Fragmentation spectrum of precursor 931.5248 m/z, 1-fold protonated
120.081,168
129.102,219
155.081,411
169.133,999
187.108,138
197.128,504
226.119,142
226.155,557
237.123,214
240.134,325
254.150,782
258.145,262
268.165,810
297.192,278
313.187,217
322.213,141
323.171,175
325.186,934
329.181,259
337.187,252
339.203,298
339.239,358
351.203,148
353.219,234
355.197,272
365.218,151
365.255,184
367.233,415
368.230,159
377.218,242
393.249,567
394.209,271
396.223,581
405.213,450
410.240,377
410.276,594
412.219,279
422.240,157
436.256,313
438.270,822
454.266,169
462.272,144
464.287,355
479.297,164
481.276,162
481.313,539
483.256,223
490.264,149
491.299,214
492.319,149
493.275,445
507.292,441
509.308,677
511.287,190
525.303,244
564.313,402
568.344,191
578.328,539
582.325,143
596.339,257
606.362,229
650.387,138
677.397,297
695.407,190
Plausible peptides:
1. ALGPVASVAF, 0.99
Formula: C44H70N10O12; Precursor mass error: +0.1 ppm; Intensity explained: 26%; Bond coverage: 5 of 9; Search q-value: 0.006; From protein: Lysosomal acid lipase/cholesteryl ester hydrolase (LIPA, P38571); Location: 199-208; Observed mass: 930.518 Da; Residues the ladder does not order: A1-P4, A9-F10
Ions assigned: 120.081 (F immonium), 237.123 (y2), 339.203 (b4), 405.213 (y4-H2O), 410.276 (a5), 438.270 (b5), 481.313 (a6), 491.299 (b6-H2O), 509.308 (b6), 568.344 (a7), 578.328 (b7-H2O), 596.339 (b7), 677.397 (b8-H2O), 695.407 (b8)

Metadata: The biological material was derived from Homo sapiens. The sample: extract: HLA-I bound peptides (immunoprecipitation). Enzyme field: none; sample not digested. Instrument: Orbitrap Fusion Lumos; fragmentation: HCD.